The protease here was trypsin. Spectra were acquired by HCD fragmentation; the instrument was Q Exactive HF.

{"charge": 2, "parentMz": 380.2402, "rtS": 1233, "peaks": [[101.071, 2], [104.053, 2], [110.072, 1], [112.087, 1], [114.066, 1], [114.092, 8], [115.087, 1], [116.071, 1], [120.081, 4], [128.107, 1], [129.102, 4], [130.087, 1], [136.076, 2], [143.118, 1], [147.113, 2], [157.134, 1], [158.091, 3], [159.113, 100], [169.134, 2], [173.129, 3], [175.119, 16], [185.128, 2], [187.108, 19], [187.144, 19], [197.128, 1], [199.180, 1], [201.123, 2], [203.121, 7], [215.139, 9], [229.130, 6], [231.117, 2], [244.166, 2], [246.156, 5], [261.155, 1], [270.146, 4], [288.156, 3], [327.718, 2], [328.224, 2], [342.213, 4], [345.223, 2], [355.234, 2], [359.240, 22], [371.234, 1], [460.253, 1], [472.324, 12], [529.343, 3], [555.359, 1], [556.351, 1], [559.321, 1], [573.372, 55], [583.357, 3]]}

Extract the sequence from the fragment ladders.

A precursor at m/z 380.2402 with charge 2+ means a neutral mass of 758.466 Da.

Series: y; read from: C-terminus; start: water plus a proton (19.018):
y1 175.119: +156.101 = R
y2 246.156: +71.037 = A
y3 359.240: +113.084 = L/I
y4 472.324: +113.084 = L/I
y5 573.372: +101.048 = T
Spacing between the final y ion and MH+: 186.10 = a gap, perhaps S + V

b series | from N-terminus | start H+ (1.007):
b2 187.108: +186.101 = a gap, perhaps S + V
b3 288.156: +101.048 = T

What the steps support is [186.101 Da]TLLAR; they leave the rest open. Mass does not tell L from I, so L stands for either.

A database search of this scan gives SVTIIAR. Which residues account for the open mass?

The gap of 186.101 is SV, calculated 186.100.
The peptide's calculated mass is 758.465 Da.

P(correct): 0.95
Peaks accounted for: 112.087: imm. R-NH3, 157.134: int. IA-CO, 158.091: y1-NH3, 159.113: a2, 173.129: int. VT-CO, 175.119: y1, 185.128: int. IA, 187.108: b2, 187.144: int. TI-CO, 197.128: int. TI-H2O, 201.123: int. VT, 215.139: int. TI, 229.130: y2-NH3, 246.156: y2, 270.146: b3-H2O, 288.156: b3, 327.718: y6-H2O^2, 328.224: int. TII, 342.213: y3-NH3, 359.240: y3, 371.234: p-H2O^2, 472.324: y4, 555.359: y5-H2O, 556.351: y5-NH3, 573.372: y5